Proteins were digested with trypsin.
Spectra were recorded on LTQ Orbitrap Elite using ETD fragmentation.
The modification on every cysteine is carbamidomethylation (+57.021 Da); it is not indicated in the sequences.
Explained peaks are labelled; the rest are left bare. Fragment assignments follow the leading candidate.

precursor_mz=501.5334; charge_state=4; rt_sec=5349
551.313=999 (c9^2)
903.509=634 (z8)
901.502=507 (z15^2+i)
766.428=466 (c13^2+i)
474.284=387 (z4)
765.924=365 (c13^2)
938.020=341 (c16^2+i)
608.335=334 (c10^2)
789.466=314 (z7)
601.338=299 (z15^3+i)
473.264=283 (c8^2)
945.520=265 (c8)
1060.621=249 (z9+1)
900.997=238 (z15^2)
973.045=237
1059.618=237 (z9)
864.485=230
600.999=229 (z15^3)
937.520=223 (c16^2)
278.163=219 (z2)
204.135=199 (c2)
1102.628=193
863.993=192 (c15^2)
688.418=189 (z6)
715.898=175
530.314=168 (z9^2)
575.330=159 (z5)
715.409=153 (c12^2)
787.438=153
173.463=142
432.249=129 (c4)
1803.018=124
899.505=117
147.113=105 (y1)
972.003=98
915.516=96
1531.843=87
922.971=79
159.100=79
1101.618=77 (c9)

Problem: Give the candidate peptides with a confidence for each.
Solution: VSEVRPPYRNTITVPFK
Conf.: 0.99
Alternatives: none